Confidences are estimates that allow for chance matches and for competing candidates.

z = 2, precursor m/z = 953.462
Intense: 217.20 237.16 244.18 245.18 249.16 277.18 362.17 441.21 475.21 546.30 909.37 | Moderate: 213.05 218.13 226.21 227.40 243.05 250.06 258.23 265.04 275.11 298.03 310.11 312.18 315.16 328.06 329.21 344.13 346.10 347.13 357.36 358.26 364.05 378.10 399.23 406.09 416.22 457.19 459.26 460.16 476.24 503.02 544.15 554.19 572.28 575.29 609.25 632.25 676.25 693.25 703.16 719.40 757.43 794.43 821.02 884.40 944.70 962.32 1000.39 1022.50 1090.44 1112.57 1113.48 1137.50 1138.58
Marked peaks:
249.16,a2
275.11,y2
277.18,b2
344.13,y3-H2O
362.17,y3
378.10,a3
406.09,b3
457.19,y4-H2O
475.21,y4
476.24,y4 isotope
546.30,y5
693.25,y6
794.43,y7
884.40,b7
909.37,y8
944.70,parent-H2O²⁺
1022.50,y9
1112.57,b9
1137.50,y10
1138.58,y10 isotope
Putative peptide: YLETDFDLDTFALSQK [99%]
Mods: none
Molecular formula: C87H128N18O30
Monoisotopic mass: 1904.9044 Da
Intensity explained: 43%
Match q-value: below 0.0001
From protein: Uncharacterized membrane protein YvbJ (yvbJ, O32247)
Protein's organism: Bacillus subtilis
Order taken from the database: Y1-L2, T4-F6, Q15-K16

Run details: Species: Bacillus subtilis subsp. subtilis NCIB 3610 = ATCC 6051 = DSM 10. Recorded for this sample: strain: NCIB 3610; material: pellicle biofilm cells; time: 32 h. Digest: trypsin. Spectra were acquired by HCD fragmentation. MS2 resolution: low (0.5 m/z tolerance).